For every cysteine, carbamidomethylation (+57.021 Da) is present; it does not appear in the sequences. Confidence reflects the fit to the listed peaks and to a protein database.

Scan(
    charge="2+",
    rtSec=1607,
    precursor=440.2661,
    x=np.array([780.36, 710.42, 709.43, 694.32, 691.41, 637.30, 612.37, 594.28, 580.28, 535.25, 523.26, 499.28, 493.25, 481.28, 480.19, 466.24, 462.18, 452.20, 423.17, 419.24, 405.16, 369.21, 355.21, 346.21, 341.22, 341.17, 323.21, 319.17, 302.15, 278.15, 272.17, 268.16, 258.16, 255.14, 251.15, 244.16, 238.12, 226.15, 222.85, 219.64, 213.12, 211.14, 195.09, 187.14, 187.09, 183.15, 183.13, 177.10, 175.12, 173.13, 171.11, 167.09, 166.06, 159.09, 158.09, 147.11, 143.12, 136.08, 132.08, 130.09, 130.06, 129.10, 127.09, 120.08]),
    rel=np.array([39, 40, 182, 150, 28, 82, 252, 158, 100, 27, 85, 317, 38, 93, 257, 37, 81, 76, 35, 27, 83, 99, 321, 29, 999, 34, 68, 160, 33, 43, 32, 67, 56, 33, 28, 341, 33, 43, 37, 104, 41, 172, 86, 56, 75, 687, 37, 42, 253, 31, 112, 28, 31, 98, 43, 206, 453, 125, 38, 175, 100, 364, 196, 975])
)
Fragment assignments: y1 at 147.11 | y2 at 244.16 | y3 at 341.22 | y5 at 499.28 | y6 at 612.37 | y7 at 709.43 | y7++ at 355.21 | b2 at 171.11 | b3 at 268.16 | y1-H2O at 129.10 | y1-NH3 at 130.09 | y2-H2O at 226.15 | y3-H2O at 323.21 | y4-NH3++ at 213.12 | y5-H2O at 481.28 | y7-H2O at 691.41 | y7-H2O++ at 346.21 | a2 at 143.12 | internal-PIGT at 369.21
First choice: AVPIGTPPK
Match probability: 99%
Calculated mass: 878.5226 Da
Share of listed intensity explained: 46%
Bonds covered: 6 of 8
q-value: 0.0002
Species: Mus musculus
Neutral mass: 878.518 Da
Order not fixed by the main ion series: A1-V2, G5-T6

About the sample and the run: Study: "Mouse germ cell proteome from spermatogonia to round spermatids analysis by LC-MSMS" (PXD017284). Taxon: Mus musculus. Digested with trypsin. The mass spectrometer used was Q Exactive HF, with HCD as the fragmentation method.